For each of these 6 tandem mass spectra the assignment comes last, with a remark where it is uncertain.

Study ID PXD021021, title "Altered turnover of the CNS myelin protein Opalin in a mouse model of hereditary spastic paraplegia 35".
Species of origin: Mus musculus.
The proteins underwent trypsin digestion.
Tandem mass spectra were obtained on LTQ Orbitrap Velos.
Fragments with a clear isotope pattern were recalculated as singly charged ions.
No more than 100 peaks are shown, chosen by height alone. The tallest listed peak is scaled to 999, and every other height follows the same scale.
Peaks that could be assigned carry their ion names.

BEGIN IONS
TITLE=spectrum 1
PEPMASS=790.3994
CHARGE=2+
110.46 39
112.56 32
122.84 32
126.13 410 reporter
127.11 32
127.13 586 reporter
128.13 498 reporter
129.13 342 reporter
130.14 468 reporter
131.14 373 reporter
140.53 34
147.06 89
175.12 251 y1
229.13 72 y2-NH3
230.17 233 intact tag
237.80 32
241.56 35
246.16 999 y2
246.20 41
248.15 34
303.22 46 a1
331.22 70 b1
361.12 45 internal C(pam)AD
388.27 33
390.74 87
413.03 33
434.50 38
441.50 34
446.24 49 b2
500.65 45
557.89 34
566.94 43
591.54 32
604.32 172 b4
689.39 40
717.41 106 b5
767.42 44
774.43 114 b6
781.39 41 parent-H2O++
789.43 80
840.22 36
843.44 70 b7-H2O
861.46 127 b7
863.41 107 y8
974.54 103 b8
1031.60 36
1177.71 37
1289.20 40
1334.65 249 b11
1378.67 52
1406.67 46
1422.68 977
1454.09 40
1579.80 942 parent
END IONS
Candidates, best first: {"(tmt)-TS(fo)ASIGSLC(pam)ADAR": "fair", "(tmt)-TSAS(fo)IGSLC(pam)ADAR": "speculative"}
Too few site-determining ions to place the modification firmly.
Organism: Mus musculus

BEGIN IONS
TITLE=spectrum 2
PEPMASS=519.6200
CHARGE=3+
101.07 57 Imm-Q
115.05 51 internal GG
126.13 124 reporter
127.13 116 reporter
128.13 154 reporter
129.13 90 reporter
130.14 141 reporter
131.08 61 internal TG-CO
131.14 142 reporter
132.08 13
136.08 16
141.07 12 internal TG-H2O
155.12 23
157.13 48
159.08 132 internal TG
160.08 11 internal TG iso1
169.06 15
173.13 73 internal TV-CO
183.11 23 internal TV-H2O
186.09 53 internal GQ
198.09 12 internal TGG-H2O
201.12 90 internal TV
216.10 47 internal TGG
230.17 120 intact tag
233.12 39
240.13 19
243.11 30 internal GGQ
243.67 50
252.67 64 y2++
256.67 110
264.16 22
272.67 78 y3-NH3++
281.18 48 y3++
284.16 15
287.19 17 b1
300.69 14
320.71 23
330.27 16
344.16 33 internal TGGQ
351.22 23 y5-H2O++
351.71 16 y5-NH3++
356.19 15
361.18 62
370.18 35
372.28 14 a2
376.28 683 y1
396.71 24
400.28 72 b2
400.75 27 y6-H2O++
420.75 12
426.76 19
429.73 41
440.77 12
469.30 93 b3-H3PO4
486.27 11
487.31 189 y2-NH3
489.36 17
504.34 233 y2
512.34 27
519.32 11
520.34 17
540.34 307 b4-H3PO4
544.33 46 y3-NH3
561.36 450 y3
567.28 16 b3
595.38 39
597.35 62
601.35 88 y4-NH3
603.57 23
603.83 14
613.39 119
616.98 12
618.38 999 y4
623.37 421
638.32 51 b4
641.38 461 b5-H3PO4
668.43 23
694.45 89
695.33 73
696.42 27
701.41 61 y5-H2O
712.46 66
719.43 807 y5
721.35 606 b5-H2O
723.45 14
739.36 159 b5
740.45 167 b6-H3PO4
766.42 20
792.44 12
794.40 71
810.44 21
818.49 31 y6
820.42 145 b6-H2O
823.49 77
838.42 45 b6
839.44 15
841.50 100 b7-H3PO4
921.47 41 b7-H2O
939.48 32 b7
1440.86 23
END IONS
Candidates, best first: {"(tmt)-GLS(ph)ATVTGGQK(tmt)": "firm"}
Organism: Mus musculus

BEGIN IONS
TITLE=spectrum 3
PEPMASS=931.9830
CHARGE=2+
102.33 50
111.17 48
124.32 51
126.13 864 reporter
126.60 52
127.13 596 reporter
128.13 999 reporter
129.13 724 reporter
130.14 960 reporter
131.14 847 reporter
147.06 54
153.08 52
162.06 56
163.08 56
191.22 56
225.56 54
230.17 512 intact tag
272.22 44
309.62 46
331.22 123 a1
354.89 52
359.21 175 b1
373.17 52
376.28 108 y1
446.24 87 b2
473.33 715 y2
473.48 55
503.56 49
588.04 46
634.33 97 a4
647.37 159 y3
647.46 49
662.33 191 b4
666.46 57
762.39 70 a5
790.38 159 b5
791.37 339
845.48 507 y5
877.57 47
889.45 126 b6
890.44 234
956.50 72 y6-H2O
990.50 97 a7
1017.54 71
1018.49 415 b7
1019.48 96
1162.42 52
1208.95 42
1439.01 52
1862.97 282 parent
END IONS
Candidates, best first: {"(tmt)-ESSEQVQ(deam)PTC(pam)PK(tmt)": "tentative", "(tmt)-ESSEQ(deam)VQPTC(pam)PK(tmt)": "tentative"}
Too few site-determining ions to place the modification firmly.
Organism: Mus musculus

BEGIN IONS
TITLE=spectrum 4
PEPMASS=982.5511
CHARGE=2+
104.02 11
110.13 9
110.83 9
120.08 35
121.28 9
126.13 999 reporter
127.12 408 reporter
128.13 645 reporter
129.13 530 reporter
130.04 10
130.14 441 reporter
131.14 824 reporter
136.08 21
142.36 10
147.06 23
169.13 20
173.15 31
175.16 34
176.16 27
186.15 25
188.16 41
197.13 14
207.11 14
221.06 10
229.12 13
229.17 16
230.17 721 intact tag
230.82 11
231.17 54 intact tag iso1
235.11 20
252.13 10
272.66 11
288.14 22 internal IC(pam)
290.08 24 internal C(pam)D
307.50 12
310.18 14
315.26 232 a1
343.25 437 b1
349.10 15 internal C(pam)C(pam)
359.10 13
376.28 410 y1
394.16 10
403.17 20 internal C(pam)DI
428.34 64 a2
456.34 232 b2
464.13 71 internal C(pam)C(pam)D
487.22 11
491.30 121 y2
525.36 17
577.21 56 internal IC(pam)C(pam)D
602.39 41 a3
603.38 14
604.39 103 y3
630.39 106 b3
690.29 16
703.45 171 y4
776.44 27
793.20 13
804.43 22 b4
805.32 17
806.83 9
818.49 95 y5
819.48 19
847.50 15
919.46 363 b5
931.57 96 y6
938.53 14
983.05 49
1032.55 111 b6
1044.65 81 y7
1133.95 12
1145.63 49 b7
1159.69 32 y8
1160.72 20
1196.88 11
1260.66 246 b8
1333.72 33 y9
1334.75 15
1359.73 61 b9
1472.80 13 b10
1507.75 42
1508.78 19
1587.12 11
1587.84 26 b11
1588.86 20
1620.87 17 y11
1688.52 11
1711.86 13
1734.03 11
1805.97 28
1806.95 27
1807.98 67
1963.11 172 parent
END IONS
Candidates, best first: {"(tmt)-LIC(pam)C(pam)DILDVLDK(tmt) with an M+1 precursor": "firm"}
Organism: Mus musculus

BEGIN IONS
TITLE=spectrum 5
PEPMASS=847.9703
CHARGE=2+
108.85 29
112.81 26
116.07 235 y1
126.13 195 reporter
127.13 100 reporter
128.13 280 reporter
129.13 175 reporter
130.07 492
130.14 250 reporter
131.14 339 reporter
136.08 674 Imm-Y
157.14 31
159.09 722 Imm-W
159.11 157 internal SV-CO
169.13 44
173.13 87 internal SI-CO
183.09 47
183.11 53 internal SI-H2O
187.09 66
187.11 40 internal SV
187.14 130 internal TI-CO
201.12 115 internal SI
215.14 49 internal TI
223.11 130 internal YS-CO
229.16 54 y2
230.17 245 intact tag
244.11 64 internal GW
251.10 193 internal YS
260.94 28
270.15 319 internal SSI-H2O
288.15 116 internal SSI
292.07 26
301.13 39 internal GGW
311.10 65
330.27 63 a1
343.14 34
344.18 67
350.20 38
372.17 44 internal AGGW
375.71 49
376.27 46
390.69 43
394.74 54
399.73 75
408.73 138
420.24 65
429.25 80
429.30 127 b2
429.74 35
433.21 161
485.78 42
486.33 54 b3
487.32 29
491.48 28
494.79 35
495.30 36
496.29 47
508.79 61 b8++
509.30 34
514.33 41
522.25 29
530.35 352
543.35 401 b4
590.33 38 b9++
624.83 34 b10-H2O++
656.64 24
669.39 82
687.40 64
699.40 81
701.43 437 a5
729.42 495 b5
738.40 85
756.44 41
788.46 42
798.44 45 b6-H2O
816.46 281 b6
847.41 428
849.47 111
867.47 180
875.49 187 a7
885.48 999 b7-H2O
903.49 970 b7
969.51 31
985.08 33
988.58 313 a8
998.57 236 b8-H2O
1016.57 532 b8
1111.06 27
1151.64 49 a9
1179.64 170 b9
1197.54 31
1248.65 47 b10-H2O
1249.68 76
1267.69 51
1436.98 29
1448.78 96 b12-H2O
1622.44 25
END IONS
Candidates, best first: {"K(tmt)AGGWSSIYSVTIP": "good", "(tmt)-KAGGWSSIYSVTIP": "speculative"}
Too few site-determining ions to place the modification firmly.
Organism: Mus musculus

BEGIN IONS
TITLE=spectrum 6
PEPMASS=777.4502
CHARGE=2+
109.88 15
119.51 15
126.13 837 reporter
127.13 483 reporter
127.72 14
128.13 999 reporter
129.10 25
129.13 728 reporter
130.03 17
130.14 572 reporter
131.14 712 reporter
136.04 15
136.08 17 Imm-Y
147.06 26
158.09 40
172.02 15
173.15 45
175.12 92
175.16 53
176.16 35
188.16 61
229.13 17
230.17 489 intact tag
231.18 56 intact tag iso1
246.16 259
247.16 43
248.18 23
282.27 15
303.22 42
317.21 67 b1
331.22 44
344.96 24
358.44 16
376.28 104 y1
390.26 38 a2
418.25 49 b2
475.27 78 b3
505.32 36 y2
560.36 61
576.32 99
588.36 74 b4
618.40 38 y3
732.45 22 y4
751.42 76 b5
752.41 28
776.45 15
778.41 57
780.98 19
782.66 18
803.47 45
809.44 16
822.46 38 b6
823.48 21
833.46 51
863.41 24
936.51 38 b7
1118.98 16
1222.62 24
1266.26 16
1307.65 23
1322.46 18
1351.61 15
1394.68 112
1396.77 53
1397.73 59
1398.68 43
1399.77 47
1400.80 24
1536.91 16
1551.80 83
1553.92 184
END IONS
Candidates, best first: {"(tmt)-STGLYANLEK(tmt)": "firm"}
Organism: Mus musculus
Cleavage: one end was not made by the enzyme